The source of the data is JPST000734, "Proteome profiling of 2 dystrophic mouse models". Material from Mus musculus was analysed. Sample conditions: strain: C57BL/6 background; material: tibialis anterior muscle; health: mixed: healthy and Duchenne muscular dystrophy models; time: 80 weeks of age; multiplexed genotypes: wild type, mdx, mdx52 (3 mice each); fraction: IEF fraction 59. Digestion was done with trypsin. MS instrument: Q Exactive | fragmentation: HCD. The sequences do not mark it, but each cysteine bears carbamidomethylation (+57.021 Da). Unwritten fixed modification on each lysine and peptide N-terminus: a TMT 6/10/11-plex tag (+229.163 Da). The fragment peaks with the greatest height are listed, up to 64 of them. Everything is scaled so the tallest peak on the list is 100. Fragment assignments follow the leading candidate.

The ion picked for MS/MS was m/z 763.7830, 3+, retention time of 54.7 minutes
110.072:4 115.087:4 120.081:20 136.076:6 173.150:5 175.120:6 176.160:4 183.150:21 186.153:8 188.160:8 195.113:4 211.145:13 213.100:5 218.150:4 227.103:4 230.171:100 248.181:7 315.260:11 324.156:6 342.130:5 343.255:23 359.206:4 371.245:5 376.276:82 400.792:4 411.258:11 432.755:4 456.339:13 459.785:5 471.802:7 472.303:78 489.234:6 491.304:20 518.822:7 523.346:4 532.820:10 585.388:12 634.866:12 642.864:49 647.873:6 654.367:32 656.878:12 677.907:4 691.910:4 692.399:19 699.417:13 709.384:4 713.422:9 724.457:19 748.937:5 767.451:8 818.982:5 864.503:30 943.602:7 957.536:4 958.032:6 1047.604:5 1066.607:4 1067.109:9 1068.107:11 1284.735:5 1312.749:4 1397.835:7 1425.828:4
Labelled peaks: 120.081 = imm. F; 136.076 = imm. Y; 183.150 = int LP-CO; 195.113 = int PP; 211.145 = int LP; 227.103 = int PE; 230.171 = whole tag; 315.260 = a1; 324.156 = int PPE; 343.255 = b1; 371.245 = b4 2+; 376.276 = y1; 411.258 = b5-NH3 2+; 432.755 = y5 2+; 456.339 = b2; 459.785 = b6-NH3 2+; 489.234 = int PLYN(+0.98); 491.304 = y2; 532.820 = b7 2+; 585.388 = b3; 647.873 = b9-H2O 2+; 654.367 = y3; 656.878 = b9 2+; 713.422 = b10 2+; 724.457 = b4-NH3; 767.451 = y4; 864.503 = y5; 957.536 = b14 2+; 958.032 = b14 2+ isotope; 1047.604 = b7-NH3; 1312.749 = b9; 1397.835 = a10; 1425.828 = b10
Possible sequences:
* LLERPPEFTLPLYN(+0.98)K (confidence 99%)
Molecular formula: C103[13C]8H175N21[15N]2O28
Mass error: +3.7 ppm
Explained intensity: 62%
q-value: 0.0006
Precursor neutral mass: 2288.327 Da
Order not fixed by the main ion series: P5-E7, F8-T9